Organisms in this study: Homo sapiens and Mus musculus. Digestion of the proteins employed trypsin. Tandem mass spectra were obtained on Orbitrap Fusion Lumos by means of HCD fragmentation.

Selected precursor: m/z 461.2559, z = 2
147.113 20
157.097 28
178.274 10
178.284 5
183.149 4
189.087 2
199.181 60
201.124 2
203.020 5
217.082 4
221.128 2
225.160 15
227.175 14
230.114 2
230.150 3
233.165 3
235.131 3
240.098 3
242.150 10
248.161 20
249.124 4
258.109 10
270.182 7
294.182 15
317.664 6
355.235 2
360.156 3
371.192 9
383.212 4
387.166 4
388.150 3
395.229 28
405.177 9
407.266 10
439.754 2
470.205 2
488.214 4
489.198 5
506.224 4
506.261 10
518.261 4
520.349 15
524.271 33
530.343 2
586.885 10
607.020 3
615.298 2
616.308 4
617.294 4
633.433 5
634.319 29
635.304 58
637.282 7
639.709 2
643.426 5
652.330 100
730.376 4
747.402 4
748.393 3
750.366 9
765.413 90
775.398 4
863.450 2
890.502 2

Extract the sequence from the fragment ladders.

From precursor m/z 461.2559 and charge 2+, the neutral mass comes to 920.497 Da.

For the y series, read from the C-terminus and start from water plus a proton (19.018):
y1 147.113: +128.095 = K
y2 248.161: +101.048 = T
y3 395.229: +147.068 = F
y4 524.271: +129.042 = E
y5 652.330: +128.059 = Q
y6 765.413: +113.083 = L/I
The gap from the last y ion to the whole peptide (MH+) is 156.09, which corresponds to tentatively R, or G + V, order unknown

From the N-terminus, the b series, with one proton (1.007) as its origin:
b(n) 157.097: +156.090 = tentatively R, or G + V, order unknown
b(n) 270.182: +113.085 = L/I
b(n) 775.398: +505.216 = residues left unassigned
What is left from the last b ion to MH+ less water: 128.10 = K

What the steps support is [gap 156.090]LQEFTK; they leave the rest open. L stands for leucine or isoleucine, which have the same mass.

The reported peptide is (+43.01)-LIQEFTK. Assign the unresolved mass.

The gap of 156.090 is (+43.01)-L, calculated 156.090.
Its calculated mass is 920.497 Da, and the precursor gives 920.497.

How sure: 85%
Fragment assignments: 147.113: y1+, 157.097: b1+, 221.128: int FT-CO, 230.114: int QE-CO, 230.150: y2-H2O+, 240.098: int QE-H2O, 242.150: int IQ, 248.161: y2+, 249.124: int FT, 258.109: int QE, 270.182: b2+, 317.664: y5-H2O++, 371.192: int IQE, 383.212: y6++, 387.166: int QEF-H2O, 395.229: y3+, 405.177: int QEF, 506.224: int QEFT, 506.261: y4-H2O+, 518.261: int IQEF, 524.271: y4+, 634.319: y5-H2O+, 635.304: y5-NH3+, 652.330: y5+, 747.402: y6-H2O+, 748.393: y6-NH3+, 765.413: y6+, 775.398: b6+